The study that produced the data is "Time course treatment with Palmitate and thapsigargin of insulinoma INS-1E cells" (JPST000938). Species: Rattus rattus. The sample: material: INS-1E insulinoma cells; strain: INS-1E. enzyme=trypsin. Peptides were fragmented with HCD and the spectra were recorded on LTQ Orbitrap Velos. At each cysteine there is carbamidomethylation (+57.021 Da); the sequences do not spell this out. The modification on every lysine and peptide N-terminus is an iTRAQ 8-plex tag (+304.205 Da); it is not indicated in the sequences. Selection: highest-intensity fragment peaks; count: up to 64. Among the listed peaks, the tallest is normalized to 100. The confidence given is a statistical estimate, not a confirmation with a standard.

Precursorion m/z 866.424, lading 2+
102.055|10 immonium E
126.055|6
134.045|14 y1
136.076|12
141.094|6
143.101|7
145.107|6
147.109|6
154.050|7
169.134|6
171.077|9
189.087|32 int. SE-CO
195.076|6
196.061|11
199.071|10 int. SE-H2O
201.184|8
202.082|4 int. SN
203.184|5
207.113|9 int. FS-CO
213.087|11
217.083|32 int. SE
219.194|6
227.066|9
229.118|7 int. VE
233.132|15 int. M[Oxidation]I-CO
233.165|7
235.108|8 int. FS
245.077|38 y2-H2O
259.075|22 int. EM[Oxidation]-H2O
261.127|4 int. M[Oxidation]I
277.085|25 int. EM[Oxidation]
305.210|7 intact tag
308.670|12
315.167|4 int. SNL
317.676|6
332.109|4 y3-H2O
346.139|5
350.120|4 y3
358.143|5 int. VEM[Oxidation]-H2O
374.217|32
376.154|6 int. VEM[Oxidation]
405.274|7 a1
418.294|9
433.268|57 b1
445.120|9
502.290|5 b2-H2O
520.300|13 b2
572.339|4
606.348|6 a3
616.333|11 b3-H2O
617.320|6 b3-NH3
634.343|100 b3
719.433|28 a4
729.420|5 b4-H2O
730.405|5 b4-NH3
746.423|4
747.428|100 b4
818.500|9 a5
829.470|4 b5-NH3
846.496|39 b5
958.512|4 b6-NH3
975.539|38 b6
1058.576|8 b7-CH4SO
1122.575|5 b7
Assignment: QSNLVEM[Oxidation]IFSED (0.99)
Mods: oxidation on M7; Elemental formula: C67[13C]7H118N17[15N]O27S; Intensity explained: 77%; Bond coverage: 9 of 11; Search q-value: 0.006; Protein match: Thioredoxin domain-containing protein 17 (Txndc17, B0K010); Protein positions: 112-123; Neutral mass: 1730.833 Da